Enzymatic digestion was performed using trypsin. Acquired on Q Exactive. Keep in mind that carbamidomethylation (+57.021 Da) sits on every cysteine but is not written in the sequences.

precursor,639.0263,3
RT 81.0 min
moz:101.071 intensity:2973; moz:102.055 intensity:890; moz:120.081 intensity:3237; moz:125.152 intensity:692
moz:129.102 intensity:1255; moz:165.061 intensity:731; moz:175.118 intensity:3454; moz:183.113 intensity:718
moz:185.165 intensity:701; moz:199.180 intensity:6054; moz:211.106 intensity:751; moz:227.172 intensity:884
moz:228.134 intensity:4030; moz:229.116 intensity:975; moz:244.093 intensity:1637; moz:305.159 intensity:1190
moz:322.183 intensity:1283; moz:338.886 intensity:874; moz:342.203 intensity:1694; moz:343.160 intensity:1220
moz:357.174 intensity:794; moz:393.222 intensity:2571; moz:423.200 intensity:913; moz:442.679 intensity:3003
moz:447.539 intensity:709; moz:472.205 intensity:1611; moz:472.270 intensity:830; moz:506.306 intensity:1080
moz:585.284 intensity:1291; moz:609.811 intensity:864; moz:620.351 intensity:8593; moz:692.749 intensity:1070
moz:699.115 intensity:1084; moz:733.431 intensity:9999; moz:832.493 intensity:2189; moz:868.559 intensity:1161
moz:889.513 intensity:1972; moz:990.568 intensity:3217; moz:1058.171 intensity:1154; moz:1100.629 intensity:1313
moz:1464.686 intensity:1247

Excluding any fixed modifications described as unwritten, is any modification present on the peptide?
No.

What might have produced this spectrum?
LLDLNEVQTGVLNIAFR, 99%

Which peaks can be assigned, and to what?
m/z 733.431: y6
m/z 620.351: y5
m/z 199.180: a2
m/z 228.134: LN internal
m/z 175.118: y1
m/z 120.081: Imm-F
m/z 990.568: y9
m/z 101.071: Imm-Q
m/z 393.222: y3
m/z 832.493: y7
m/z 889.513: y8
m/z 342.203: b3
m/z 244.093: NE internal
m/z 1100.629: y10-H2O
m/z 322.183: y2
m/z 343.160: DLN internal
m/z 305.159: y2-NH3
m/z 506.306: y4
m/z 229.116: LD internal
m/z 102.055: Imm-E
m/z 227.172: b2
m/z 357.174: LNE internal

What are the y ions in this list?
y1, y2, y3, y4, y5, y6, y7, y8 and y9.

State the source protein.
Helicase HerA-like C-terminal domain-containing protein (HMPREF9195_00326, A0AA87NRK9, Treponema medium), residues 122 to 138.